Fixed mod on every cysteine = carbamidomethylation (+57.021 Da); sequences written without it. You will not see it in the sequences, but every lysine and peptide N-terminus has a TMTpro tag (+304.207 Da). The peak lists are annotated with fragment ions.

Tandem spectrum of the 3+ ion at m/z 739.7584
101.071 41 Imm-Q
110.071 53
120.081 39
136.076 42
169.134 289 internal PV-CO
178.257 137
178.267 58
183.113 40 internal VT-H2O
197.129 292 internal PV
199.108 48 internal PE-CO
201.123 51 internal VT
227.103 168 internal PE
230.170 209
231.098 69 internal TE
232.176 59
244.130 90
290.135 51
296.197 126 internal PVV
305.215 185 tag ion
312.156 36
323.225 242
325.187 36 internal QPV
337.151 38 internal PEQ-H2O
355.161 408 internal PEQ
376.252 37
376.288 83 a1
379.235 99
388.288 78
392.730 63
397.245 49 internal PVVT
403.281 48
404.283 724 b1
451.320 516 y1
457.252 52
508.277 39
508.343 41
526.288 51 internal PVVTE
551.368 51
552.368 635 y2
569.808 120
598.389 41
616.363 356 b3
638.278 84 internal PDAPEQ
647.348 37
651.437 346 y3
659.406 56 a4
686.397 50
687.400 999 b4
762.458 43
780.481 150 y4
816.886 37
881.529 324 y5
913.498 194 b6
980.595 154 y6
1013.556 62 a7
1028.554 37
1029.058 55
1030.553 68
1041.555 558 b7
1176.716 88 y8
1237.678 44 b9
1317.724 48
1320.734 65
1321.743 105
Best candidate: VPDAPEQPVVTEVTK
ID confidence: 99%
Modified residues: only the fixed ones
Molecular formula: C87[13C]14H167N19[15N]4O31
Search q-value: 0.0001
Taxon: Mus musculus
Precursor neutral mass: 2216.253 Da
Order not fixed by the main ion series: P2-D3, P5-E6, P8-V9

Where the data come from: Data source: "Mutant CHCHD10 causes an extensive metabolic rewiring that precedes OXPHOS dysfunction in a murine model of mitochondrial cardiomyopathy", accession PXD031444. Organism(s): Mus musculus. Sample conditions: material: heart. The protease used was trypsin. Acquisition details: instrument Orbitrap Fusion Lumos, fragmentation HCD.